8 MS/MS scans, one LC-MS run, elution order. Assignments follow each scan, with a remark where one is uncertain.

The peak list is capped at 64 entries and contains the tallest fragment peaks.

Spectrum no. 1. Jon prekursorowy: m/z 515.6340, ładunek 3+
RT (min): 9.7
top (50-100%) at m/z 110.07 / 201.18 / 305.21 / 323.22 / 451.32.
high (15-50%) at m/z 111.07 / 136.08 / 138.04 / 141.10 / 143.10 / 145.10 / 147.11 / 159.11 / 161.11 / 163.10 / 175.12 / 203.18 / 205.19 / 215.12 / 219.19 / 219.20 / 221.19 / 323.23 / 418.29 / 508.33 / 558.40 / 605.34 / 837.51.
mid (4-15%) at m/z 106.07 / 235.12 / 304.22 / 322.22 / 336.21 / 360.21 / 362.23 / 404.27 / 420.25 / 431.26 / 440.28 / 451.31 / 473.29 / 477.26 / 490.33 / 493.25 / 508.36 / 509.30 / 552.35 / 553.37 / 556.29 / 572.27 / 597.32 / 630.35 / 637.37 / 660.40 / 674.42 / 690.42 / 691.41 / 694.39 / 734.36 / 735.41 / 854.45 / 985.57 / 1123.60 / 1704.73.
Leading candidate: unassigned

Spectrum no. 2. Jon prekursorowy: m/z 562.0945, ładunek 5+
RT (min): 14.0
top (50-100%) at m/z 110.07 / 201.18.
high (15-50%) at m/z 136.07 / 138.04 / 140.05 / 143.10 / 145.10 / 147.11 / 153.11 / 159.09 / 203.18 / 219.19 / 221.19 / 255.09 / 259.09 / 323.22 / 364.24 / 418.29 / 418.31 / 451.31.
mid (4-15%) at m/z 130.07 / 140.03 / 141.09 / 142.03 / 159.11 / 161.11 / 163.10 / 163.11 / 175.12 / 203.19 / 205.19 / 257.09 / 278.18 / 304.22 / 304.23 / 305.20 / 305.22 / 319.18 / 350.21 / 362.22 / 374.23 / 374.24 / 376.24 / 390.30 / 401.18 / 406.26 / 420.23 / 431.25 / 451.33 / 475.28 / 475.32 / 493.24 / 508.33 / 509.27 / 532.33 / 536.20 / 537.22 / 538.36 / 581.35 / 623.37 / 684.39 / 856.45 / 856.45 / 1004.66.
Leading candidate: not identified

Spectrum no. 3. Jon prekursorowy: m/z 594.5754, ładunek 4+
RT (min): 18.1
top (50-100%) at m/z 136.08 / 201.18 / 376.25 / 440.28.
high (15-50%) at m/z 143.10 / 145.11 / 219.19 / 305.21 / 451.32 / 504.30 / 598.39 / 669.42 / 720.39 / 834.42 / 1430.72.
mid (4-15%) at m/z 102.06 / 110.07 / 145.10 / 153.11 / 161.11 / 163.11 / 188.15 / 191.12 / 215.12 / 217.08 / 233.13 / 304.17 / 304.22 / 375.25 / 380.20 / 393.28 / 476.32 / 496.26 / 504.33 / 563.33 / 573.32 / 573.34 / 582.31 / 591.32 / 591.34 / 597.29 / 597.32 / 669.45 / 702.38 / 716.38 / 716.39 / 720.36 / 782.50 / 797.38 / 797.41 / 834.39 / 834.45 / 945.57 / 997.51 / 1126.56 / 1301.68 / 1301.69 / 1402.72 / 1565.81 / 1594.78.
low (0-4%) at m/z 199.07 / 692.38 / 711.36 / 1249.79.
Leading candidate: (+304.21)-AM(+15.99)VVDDVLDSMPLFAK(+304.21) 0.55; else (+304.21)-AMVVDDVLDSM(+15.99)PLFAK(+304.21) 0.15
Too few site-determining ions to place the modification firmly.
Labelled peaks under the best match:
  376.25 b1
  440.28 y5²⁺
  451.32 y1
  669.42 y3
  782.50 y4
  1301.68 b10-CH4SO

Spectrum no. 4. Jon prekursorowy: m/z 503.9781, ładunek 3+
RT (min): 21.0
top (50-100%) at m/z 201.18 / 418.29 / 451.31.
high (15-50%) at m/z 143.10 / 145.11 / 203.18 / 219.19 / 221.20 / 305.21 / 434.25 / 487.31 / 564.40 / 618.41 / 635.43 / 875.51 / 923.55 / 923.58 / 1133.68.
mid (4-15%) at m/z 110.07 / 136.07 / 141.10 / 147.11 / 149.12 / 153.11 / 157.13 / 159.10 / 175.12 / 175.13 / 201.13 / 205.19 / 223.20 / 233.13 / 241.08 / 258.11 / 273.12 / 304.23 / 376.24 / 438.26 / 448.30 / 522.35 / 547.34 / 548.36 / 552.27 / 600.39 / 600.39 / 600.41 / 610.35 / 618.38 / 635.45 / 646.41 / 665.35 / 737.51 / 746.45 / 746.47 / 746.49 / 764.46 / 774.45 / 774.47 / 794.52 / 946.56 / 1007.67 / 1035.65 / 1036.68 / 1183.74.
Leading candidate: (+304.21)-LSLQEALK(+304.21) 0.85
Bond coverage: 6 of 7
Labelled peaks:
  305.21 intact tag
  418.29 b1
  438.26 y5-NH3²⁺
  451.31 y1
  487.31 b2-H2O
  564.40 y2
  600.41 b3-H2O
  618.41 b3
  635.43 y3
  746.47 b4
  875.51 b5
  946.56 b6

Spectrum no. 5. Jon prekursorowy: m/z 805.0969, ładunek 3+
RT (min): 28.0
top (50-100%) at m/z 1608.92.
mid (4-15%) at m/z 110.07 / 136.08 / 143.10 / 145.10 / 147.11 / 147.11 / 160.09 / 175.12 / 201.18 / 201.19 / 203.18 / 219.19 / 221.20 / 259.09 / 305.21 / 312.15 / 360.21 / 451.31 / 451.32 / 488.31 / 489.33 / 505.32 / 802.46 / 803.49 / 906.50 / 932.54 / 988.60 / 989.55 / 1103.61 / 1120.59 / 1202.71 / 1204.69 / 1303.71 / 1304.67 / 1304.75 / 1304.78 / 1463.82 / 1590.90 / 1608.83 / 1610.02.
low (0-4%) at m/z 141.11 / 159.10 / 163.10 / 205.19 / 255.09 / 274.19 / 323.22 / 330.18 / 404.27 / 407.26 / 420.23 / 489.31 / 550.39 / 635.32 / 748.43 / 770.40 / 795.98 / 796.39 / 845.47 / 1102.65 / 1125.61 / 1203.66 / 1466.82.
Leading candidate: not identified

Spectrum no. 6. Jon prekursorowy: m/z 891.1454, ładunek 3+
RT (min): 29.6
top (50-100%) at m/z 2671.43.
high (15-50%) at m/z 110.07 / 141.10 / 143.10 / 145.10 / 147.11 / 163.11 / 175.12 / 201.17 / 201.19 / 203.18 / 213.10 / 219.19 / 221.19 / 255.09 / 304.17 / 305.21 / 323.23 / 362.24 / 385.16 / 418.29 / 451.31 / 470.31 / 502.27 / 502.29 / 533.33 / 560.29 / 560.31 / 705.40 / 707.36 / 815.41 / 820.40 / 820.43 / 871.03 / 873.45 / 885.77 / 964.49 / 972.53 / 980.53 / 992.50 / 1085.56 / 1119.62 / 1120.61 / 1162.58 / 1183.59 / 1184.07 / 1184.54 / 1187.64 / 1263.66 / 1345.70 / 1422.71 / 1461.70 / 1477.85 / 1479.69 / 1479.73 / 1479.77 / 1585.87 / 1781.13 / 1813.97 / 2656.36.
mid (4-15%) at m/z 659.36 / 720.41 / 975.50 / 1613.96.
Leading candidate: none found

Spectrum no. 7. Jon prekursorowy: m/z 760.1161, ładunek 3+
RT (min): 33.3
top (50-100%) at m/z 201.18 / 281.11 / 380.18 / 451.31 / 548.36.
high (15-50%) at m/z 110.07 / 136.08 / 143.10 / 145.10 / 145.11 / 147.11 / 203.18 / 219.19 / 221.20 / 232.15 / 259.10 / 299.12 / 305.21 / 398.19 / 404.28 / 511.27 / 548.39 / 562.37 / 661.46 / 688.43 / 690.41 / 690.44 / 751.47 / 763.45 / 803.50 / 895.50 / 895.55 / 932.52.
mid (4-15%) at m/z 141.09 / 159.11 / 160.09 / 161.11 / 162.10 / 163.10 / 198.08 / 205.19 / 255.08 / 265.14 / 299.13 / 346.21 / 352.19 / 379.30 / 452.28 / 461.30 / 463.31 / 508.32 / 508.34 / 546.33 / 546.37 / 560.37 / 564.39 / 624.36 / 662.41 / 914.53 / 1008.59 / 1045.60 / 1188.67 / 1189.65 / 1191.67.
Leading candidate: not identified

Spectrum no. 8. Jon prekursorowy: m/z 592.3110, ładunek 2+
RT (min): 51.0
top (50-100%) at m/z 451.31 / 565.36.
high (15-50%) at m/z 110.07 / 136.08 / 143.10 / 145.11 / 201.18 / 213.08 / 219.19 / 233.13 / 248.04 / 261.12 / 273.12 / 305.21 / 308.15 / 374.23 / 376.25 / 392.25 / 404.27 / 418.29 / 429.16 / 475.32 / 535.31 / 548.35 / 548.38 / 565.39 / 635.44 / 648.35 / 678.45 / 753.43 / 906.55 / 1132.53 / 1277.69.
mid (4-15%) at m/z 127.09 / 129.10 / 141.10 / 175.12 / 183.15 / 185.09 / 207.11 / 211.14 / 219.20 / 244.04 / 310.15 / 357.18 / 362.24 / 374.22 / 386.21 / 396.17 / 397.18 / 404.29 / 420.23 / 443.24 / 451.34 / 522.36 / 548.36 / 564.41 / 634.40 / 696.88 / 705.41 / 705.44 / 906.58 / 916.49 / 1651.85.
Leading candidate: no peptide assigned

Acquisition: The sample derives from Arachis hypogaea. Sample conditions: run type: fraction series; material: shell; extract: high-pH reversed-phase peptide fraction; itraq channels: mixed treatment conditions. enzyme=trypsin. Instrument for these spectra: TripleTOF 5600.